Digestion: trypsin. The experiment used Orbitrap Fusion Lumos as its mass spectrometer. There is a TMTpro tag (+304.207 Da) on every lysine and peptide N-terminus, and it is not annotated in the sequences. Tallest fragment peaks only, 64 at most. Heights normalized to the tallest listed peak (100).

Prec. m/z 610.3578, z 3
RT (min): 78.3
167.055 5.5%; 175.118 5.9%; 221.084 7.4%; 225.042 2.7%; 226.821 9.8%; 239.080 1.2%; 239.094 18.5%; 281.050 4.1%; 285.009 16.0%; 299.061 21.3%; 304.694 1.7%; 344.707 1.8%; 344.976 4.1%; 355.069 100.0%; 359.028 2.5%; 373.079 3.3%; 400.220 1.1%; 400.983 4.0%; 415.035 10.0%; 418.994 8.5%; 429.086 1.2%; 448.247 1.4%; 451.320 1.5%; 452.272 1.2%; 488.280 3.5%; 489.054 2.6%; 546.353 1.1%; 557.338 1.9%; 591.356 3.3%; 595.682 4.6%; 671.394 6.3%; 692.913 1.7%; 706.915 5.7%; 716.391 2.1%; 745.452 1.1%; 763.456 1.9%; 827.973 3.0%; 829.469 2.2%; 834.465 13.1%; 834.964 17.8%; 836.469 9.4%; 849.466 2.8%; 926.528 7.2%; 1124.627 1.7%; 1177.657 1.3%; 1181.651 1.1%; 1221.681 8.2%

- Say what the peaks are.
  175.118 -> y1; 304.694 -> b2++; 344.707 -> b3-NH3++; 400.220 -> y3-NH3; 452.272 -> b5++; 488.280 -> y4; 557.338 -> b7++; 591.356 -> b2-NH3; 671.394 -> b9++; 706.915 -> b10++; 716.391 -> y6; 763.456 -> b11++; 827.973 -> b12++; 829.469 -> y7; 926.528 -> y8; 1124.627 -> y10; 1221.681 -> y11

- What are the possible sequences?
  * FRPPTPIVEALER	99%

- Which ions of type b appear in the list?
  b2, b5, b7, b9, b10, b11 and b12.